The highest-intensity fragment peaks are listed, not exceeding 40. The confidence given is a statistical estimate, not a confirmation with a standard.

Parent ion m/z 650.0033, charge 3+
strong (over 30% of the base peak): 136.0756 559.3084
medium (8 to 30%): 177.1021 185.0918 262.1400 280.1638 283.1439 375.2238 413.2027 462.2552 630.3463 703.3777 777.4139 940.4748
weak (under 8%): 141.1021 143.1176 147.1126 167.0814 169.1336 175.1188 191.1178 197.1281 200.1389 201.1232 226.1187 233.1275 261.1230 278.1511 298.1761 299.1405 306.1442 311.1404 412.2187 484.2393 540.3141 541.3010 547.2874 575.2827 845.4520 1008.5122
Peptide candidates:
#1 (+57.02)-FTKPVTGGYYFAPSLDK [more likely than not, 70%]
Neutral mass: 1946.988 Da
Peaks accounted for: 136.0756 -> Y immonium | 147.1126 -> y_1 | 167.0814 -> int PS-H2O | 169.1336 -> int PV-CO | 177.1021 -> a_1 | 185.0918 -> int PS | 197.1281 -> int PV | 201.1232 -> int VT | 262.1400 -> y_2 | 278.1511 -> a_2 | 280.1638 -> int PVT-H2O | 283.1439 -> int YF-CO | 298.1761 -> int PVT | 306.1442 -> b_2 | 311.1404 -> int YF | 375.2238 -> y_3 | 412.2187 -> int PVTGG | 413.2027 -> int PSLD | 462.2552 -> y_4 | 541.3010 -> y_5-H2O | 559.3084 -> y_5 | 575.2827 -> int PVTGGY | 630.3463 -> y_6 | 777.4139 -> y_7 | 845.4520 -> b_8 | 940.4748 -> y_8 | 1008.5122 -> b_9

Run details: Source species: Escherichia coli. Protein digestion was performed with trypsin. Instrument: Q Exactive, HCD.